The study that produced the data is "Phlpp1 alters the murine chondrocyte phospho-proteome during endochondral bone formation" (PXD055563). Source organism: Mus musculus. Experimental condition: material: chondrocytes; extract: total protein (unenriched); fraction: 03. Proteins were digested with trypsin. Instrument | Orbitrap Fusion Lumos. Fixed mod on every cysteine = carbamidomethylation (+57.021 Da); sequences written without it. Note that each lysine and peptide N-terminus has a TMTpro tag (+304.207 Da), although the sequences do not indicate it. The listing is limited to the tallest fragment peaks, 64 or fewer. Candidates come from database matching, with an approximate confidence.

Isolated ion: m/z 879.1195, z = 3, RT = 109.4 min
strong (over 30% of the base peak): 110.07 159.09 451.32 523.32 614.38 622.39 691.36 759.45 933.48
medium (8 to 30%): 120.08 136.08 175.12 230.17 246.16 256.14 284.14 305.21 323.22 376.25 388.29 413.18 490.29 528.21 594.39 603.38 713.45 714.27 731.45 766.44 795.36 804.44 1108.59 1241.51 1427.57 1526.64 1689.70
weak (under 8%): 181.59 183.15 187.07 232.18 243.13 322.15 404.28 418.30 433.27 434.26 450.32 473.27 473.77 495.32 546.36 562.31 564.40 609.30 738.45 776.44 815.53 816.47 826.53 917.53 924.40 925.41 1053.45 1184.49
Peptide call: EGAEIEPWEDADYLVYK (99%)
PTMs: only the fixed ones
Molecular formula: C109[13C]14H181N21[15N]4O38
Calculated monoisotopic mass: 2634.3350 Da
Mass error: +0.6 ppm
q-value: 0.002
From protein: USP6 N-terminal-like protein (Usp6nl, Q80XC3)
Observed mass: 2634.337 Da
Peak annotations: 136.08 imm(Y), 159.09 imm(W), 305.21 tag ion, 413.18 int EPW, 434.26 b1, 451.32 y1, 473.27 b2-H2O, 528.21 int PWED, 562.31 b3, 614.38 y2, 691.36 b4, 713.45 y3, 714.27 int PWEDAD, 776.44 a5, 804.44 b5, 826.53 y4, 933.48 b6
Apparently also in the isolation window: AFVHWYVGEGMEEGEFSEAR [z=3] - 175.12 y1, 246.16 y2, 523.32 b2, 609.30 y5, 622.39 b3, 759.45 b4, 795.36 y7, 924.40 y8, 1053.45 y9, 1108.59 b6, 1184.49 y10, 1241.51 y11, 1427.57 y13, 1526.64 y14, 1689.70 y15